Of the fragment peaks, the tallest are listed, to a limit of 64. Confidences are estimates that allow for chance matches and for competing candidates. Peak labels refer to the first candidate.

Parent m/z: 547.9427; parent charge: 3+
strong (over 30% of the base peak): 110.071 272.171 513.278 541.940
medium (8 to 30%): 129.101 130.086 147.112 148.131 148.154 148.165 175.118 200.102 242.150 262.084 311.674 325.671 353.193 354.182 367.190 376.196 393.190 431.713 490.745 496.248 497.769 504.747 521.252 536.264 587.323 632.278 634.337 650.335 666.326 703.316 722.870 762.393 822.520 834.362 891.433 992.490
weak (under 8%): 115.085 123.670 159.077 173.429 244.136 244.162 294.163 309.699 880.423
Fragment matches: 175.118 (y1) | 393.190 (y3) | 521.252 (y4) | 634.337 (y5) | 762.393 (y6) | 891.433 (y7) | 992.490 (y8) | 513.278 (b5) | 650.335 (b6) | 325.671 (b6++) | 376.196 (b7++) | 880.423 (b8) | 504.747 (b9++) | 496.248 (b5-NH3) | 367.190 (b7-H2O++) | 431.713 (b8-H2O++) | 541.940 (precursor-H2O+++) | 242.150 (internal QL) | 110.071 (H immonium)
Top candidate: REVAGHTEQLQMSR
ID confidence: 0.99
Next best: n/a
Mods: none
Chemical formula: C66H112N24O23S
Share of listed intensity explained: 48%
Bond coverage: 8 of 13
Protein match: Keratin, type I cytoskeletal 19 (KRT19, P08727)
Protein positions: 280-293
Taxon: Homo sapiens
Precursor neutral mass: 1640.806 Da
Specificity: one end was not made by the enzyme

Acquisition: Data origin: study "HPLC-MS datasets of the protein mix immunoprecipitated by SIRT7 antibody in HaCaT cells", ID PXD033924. This one is from Homo sapiens. Recorded for this sample: strain: HaCaT; material: keratinocyte cell lysate; medium: DMEM with 10% fetal bovine serum. Proteolysis was carried out with trypsin. Mass spectrometer: Orbitrap Fusion. Fragmentation method: HCD.